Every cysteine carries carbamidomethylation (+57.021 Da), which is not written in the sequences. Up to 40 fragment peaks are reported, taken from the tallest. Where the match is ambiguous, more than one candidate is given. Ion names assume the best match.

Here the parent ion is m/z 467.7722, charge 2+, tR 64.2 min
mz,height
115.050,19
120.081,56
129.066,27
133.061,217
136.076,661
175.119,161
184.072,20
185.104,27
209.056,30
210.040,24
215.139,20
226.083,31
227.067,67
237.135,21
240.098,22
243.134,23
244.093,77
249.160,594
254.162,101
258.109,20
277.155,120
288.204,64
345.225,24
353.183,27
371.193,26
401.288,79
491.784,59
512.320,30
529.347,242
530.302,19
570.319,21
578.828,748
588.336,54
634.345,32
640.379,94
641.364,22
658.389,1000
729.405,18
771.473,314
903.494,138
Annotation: 175.119 = y1, 288.204 = y2, 401.288 = y3, 529.347 = y4, 658.389 = y5, 771.473 = y6, 277.155 = b2, 512.320 = y4-NH3, 640.379 = y5-H2O, 641.364 = y5-NH3, 249.160 = a2, 215.139 = int(LE-CO), 240.098 = int(EQ-H2O), 243.134 = int(LE), 258.109 = int(EQ), 353.183 = int(LEQ-H2O), 371.193 = int(LEQ), 136.076 = imm Y
Likeliest peptide: YLEQLLR
Estimated confidence: 0.99
Molecular formula: C43H71N11O12
Calculated mass: 933.5284 Da
Mass error: +1.6 ppm
Bond coverage: 6 of 6
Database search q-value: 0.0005
Protein: Alpha-S1-casein (CSN1S1, P02662)
Residues: 109-115
Cleavage: one end was not made by the enzyme
Residues whose order the peaks leave open: none

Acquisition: The material is from Homo sapiens. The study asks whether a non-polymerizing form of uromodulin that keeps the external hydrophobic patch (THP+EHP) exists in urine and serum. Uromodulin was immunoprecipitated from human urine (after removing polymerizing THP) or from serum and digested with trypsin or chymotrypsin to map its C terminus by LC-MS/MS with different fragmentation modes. Recorded for this sample: method: Orbitrap Fusion Lumos, trypsin digest, EThcD. Enzymatic digestion was performed using trypsin. Precursor fragmentation: HCD.